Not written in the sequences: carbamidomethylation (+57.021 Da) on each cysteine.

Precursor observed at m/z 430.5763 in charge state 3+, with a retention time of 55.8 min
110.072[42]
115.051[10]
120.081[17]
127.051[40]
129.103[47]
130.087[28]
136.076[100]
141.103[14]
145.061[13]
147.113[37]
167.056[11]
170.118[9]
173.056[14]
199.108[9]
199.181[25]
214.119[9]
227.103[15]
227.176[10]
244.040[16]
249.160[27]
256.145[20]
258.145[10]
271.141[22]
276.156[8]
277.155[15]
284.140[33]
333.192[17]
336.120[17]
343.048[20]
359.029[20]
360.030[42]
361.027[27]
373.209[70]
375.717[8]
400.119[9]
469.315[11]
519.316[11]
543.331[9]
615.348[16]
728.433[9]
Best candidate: GDYLLLK[GG]PEK (high)
Mods: a diglycine remnant of ubiquitin on K7 | Formula: C59H96N14O18 | Theoretical neutral mass: 1288.7027 Da | Precursor mass error: +3.4 ppm | Matched intensity: 43% | Bond coverage: 7 of 9 | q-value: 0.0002 | Protein match: L-2-hydroxyglutarate dehydrogenase, mitochondrial (L2HGDH, Q9H9P8) | Location: 283-292 | Protein's organism: Homo sapiens | Order not fixed by the main ion series: G1-D2
Peaks accounted for:
y1-H2O: 129.103
y1-NH3: 130.087
immonium Y: 136.076
a2: 145.061
y1: 147.113
b2: 173.056
y2-H2O: 258.145
y2: 276.156
b3: 336.120
y3: 373.209
int(LLK[GG]): 469.315
y4: 615.348
y5: 728.433

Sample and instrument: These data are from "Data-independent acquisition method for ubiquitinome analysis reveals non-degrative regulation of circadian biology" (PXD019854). The material is from Homo sapiens. Sample conditions: strain: U2OS; material: cells; treatment: MG132 (proteasome inhibitor); dose: 10 µM; time: 4 h; medium: DMEM with 10% fetal bovine serum; extract: diGly (K-ε-GG) antibody enrichment; fraction: pool P1. Protease: trypsin. Tandem mass spectra were obtained on Q Exactive by means of HCD fragmentation.